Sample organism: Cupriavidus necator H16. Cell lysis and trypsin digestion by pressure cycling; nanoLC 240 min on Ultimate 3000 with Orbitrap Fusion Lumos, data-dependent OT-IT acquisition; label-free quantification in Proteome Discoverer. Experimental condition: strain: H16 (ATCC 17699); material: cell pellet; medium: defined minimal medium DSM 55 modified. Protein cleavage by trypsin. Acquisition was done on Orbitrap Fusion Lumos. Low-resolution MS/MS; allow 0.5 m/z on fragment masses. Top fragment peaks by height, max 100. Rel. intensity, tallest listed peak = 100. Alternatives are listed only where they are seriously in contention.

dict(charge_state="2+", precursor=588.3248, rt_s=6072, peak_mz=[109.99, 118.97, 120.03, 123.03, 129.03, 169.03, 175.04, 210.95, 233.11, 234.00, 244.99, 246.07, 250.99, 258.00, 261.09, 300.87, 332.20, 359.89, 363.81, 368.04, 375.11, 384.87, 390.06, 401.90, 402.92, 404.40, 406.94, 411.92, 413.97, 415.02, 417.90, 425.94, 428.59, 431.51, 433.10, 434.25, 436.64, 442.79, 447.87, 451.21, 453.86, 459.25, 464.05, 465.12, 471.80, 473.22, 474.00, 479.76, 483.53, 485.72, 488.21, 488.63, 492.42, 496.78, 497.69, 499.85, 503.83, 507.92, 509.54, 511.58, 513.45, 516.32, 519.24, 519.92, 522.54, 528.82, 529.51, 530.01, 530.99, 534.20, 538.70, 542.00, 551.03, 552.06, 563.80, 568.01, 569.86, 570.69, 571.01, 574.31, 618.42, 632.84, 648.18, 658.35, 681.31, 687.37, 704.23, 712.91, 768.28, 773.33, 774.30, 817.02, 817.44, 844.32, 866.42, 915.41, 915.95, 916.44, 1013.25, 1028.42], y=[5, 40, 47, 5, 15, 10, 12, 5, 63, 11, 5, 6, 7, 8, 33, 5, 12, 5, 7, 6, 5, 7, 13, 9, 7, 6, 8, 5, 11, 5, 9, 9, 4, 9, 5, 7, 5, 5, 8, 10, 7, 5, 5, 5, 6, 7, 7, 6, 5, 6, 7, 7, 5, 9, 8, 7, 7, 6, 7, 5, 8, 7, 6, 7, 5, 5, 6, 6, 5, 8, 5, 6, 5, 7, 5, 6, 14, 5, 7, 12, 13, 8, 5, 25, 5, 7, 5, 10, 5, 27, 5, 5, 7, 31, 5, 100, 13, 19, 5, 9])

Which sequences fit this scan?
FLAADAVELAR
Probability correct: 0.99

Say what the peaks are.
m/z 175.04: y(1)
m/z 246.07: y(2)
m/z 488.21: y(4)
m/z 658.35: y(6)
m/z 773.33: y(7)
m/z 844.32: y(8)
m/z 915.41: y(9)
m/z 1028.42: y(10)
m/z 261.09: b(2)
m/z 332.20: b(3)
m/z 817.44: b(8)
m/z 233.11: a(2)
m/z 375.11: a(4)
m/z 774.30: y(7) isotope